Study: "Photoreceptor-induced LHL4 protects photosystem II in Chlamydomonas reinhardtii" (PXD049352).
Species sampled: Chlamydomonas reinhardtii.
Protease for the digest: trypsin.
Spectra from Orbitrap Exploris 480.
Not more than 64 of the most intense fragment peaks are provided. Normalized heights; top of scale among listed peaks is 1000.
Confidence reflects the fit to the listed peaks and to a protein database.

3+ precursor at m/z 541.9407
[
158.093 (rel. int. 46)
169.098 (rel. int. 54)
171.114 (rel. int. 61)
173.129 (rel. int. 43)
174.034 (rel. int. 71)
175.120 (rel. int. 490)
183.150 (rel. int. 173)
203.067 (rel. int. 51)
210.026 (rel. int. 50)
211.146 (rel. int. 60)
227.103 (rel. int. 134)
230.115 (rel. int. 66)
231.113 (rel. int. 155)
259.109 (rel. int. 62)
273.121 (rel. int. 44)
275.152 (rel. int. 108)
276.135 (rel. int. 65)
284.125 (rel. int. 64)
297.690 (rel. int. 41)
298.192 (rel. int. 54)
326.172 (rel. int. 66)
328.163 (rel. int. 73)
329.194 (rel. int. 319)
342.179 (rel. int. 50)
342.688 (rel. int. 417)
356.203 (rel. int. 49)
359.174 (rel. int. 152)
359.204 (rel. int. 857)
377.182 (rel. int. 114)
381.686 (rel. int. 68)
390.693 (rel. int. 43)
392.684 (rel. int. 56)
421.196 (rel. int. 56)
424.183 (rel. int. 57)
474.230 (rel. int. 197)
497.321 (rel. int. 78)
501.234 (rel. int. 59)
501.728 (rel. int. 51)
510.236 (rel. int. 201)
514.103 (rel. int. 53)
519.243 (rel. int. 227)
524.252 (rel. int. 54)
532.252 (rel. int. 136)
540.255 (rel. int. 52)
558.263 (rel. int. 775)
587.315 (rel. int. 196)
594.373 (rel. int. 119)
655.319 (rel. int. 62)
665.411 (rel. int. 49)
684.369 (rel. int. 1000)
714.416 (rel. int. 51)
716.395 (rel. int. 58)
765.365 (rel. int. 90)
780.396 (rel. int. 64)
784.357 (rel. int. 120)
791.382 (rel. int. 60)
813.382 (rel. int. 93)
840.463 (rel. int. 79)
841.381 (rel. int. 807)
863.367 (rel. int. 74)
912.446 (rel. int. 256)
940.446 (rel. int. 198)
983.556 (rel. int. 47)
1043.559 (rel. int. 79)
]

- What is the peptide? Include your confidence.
  #1 RAQSDPEGVPLDPSR: 99%

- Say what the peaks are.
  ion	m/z
y1	175.120
y3	359.204
y4	474.230
y5	587.315
y6	684.369
y6^2+	342.688
y8	840.463
b3	356.203
b5	558.263
b6	655.319
b6^2+	328.163
b7	784.357
b7^2+	392.684
b8	841.381
b8^2+	421.196
b9	940.446
y1-17	158.093
y3-17	342.179
b5-18	540.255
a8	813.382
internal-PL-28	183.150
internal-SD	203.067
internal-PL	211.146
internal-PE	227.103
internal-PEG	284.125
internal-PLD	326.172

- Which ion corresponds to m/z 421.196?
  m/z 421.196: b8^2+, the first 8 residues (RAQSDPEG), charge 2+.

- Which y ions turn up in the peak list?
  y1, y3, y4, y5, y6 and y8.